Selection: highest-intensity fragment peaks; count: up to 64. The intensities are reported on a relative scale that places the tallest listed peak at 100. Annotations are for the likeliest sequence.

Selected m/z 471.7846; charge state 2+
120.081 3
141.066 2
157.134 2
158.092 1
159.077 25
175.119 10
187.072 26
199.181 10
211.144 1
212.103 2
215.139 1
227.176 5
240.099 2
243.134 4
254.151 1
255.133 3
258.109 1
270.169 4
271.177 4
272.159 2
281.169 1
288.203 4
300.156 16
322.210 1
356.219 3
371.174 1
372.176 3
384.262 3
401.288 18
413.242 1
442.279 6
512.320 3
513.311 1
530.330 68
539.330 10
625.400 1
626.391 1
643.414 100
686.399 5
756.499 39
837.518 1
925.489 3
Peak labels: y1 +R = 175.119; y2 +L = 288.203; y3 +L = 401.288; y4 +E = 530.330; y5 +L = 643.414; y5++ = 322.210; y6 +L = 756.499; b2 +DA = 187.072; b3 +L = 300.156; b4 +L = 413.242; y1-NH3 = 158.092; y2-NH3 = 271.177; y3-NH3 = 384.262; y4-H2O = 512.320; y5-H2O = 625.400; y5-NH3 = 626.391; a2 = 159.077; a3 = 272.159; internal LL-CO = 199.181; internal LE-CO = 215.139; internal LL = 227.176; internal LE = 243.134; internal LLE = 356.219
Matches:
- DALLELLR (99%)
PTMs: none
Formula: C42H75N11O13
Calculated monoisotopic mass: 941.5546 Da
Backbone bonds with an ion: 6 of 7
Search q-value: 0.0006

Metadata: Species listed for the study: Spodoptera frugiperda and Trichoplusia ni. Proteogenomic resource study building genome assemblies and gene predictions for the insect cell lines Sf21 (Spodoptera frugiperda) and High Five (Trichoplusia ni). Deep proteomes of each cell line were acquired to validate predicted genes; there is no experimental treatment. Sample conditions: strain: High Five; material: cells; extract: tryptic peptides, high pH reversed-phase prefractionated; method: MaxQuant Andromeda peak list, HCD FTMS. Enzymatic digestion was performed using trypsin. These are deconvoluted peaks, so an ion of higher charge, the precursor included, can appear at its 1+ m/z.